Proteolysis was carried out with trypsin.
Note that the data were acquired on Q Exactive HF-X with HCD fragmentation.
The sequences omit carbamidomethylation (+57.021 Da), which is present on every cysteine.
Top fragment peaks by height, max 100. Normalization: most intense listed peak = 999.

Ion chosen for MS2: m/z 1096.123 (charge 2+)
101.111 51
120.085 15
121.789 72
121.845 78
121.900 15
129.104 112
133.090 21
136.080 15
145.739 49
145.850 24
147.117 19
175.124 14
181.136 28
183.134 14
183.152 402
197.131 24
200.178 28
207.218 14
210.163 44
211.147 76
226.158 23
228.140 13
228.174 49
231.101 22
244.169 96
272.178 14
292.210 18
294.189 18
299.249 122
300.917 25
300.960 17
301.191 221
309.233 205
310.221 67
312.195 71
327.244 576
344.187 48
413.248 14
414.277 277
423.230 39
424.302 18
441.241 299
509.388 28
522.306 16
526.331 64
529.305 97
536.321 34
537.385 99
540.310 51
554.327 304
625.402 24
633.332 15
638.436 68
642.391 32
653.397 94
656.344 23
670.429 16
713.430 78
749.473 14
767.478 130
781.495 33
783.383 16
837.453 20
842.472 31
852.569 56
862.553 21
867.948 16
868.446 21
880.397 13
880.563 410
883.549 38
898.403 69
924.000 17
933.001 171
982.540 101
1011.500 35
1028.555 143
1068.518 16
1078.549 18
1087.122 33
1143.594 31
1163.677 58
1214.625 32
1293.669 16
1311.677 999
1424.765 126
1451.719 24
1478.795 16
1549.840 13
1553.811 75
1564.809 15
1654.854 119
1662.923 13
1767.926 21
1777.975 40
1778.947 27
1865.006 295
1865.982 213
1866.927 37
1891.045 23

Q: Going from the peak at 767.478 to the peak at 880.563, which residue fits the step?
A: With a residue mass of 113.084, leucine or isoleucine (L/I) matches the gap of 113.085.

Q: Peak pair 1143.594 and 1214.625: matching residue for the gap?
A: Here the gap is 71.031, a match for alanine (A) with its residue mass of 71.037.

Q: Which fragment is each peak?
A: 147.117 is y1+ +K | 244.169 is y2+ +P | 301.191 is y3+ +G | 414.277 is y4+ +I | 529.305 is y5+ +D | 642.391 is y6+ +L | 713.430 is y7+ +A | 842.472 is y8+ +E | 1028.555 is y9+ +W | 1143.594 is y10+ +D | 1214.625 is y11+ +A | 1311.677 is y12+ +P | 656.344 is y12++ | 1424.765 is y13+ +I | 1553.811 is y14+ +E | 1654.854 is y15+ +T | 1767.926 is y16+ +I | 1865.006 is y17+ +P | 933.001 is y17++ | 982.540 is y18++ +V | 228.174 is b2+ +KV | 327.244 is b3+ +V | 424.302 is b4+ +P | 537.385 is b5+ +I | 638.436 is b6+ +T | 767.478 is b7+ +E | 880.563 is b8+ +I | 1163.677 is b11+ +PAD | 1549.840 is b14+ +WEA | 1662.923 is b15+ +L | 1777.975 is b16+ +D | 1891.045 is b17+ +I | 129.104 is y1-H2O+ | 226.158 is y2-H2O+ | 1293.669 is y12-H2O+ | 924.000 is y17-H2O++ | 210.163 is b2-H2O+ | 211.147 is b2-NH3+ | 309.233 is b3-H2O+ | 310.221 is b3-NH3+ | 749.473 is b7-H2O+ | 862.553 is b8-H2O+ | 101.111 is a1+ | 200.178 is a2+ | 299.249 is a3+ | 509.388 is a5+ | 852.569 is a8+ | 1087.122 is precursor-H2O++ | 197.131 is int(VP) | 231.101 is int(TE) | 312.195 is int(PIT) | 344.187 is int(ITE) | 413.248 is int(ALDI) | 441.241 is int(PITE) | 554.327 is int(PITEI)

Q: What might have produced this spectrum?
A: KVVPITEIPADWEALDIGPK, 0.99

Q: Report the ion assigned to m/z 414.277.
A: m/z 414.277 is identified as y4+, representing the last 4 residues (IGPK), charge 1+.